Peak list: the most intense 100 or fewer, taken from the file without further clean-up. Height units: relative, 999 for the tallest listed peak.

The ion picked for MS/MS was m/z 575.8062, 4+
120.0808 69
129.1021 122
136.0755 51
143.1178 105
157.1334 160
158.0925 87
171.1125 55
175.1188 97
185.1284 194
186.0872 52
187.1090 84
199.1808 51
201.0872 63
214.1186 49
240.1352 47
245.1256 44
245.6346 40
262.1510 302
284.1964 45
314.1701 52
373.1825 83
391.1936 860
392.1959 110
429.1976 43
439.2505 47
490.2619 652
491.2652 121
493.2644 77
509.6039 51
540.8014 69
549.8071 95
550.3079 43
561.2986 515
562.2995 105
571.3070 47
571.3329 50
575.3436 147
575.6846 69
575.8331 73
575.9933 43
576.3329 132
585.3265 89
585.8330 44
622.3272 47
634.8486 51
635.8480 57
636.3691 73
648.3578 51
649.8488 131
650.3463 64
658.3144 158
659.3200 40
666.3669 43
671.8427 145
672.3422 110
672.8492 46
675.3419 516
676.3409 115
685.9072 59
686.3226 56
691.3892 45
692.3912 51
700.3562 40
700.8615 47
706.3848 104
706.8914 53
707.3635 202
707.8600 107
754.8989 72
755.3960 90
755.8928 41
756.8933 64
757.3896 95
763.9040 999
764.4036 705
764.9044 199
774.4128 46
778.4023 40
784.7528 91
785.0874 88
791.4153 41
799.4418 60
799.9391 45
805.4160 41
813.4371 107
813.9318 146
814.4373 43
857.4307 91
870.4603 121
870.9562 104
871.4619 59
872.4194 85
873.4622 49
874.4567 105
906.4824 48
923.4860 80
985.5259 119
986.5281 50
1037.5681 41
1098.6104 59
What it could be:
- LAVMRDGNKIAELDVNAVESR (0.99)
Modified residues: none; Precursor error: +0.1 ppm; Cleavages seen: 16 of 20; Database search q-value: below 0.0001; Protein: Uncharacterized protein (Amuc_1229, B2URG9); Location: 210-230; Taxon: Akkermansia muciniphila; Neutral mass: 2299.196 Da; Residues whose order the peaks leave open: L1-A2, M4-R5, D6-N8
Peaks accounted for:
  763.9040 b(14) 2+
  391.1936 y(3)
  764.4036 b(14) 2+ isotope
  490.2619 y(4)
  675.3419 y(6)
  561.2986 y(5)
  262.1510 y(2)
  764.9044 b(14) 2+ 2nd isotope
  185.1284 b(2)
  157.1334 a(2)
  658.3144 y(6)-NH3
  813.9318 b(15) 2+ isotope
  649.8488 b(12) 2+
  870.4603 b(16) 2+
  491.2652 y(4) isotope
  985.5259 b(9)
  676.3409 y(6) isotope
  392.1959 y(3) isotope
  813.4371 b(15) 2+
  143.1178 int. AV-CO
  562.2995 y(5) isotope
  706.3848 b(13) 2+
  870.9562 b(16) 2+ isotope
  175.1188 y(1)
  757.3896 y(7)-NH3
  549.8071 b(10) 2+
  857.4307 b(8)
  755.3960 b(14)-NH3 2+
  585.3265 b(11) 2+
  158.0925 y(1)-NH3
  373.1825 y(3)-H2O
  493.2644 b(9) 2+
  754.8989 b(14)-H2O 2+
  540.8014 b(10)-H2O 2+
  650.3463 b(12) 2+ isotope
  201.0872 int. AE
  1098.6104 b(10)
  871.4619 b(16) 2+ 2nd isotope
  171.1125 int. AV
  706.8914 b(13) 2+ isotope
  314.1701 int. IAE
  186.0872 int. NA
  509.6039 b(14) 3+
  986.5281 b(9) isotope
  571.3329 b(5)
  214.1186 int. VN
  571.3070 prec-H2O 4+
  774.4128 y(7)
  284.1964 b(3)
  245.1256 y(2)-NH3
  585.8330 b(11) 2+ isotope
  429.1976 int. AELD
  550.3079 b(10) 2+ isotope
  814.4373 b(15) 2+ 2nd isotope
  755.8928 b(14)-NH3 2+ isotope
  245.6346 y(4) 2+
  659.3200 y(6)-NH3 isotope

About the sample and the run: Origin (species): Akkermansia muciniphila ATCC BAA-835. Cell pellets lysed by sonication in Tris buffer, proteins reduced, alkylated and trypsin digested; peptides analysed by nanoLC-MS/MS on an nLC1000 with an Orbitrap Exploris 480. Sample conditions: strain: MucT (ATCC BAA-835); material: cells; medium: basal medium; treatment: vehicle control; time: 12 h. The enzyme used for digestion was trypsin. Fragmentation by HCD; spectra measured on Orbitrap Exploris 480.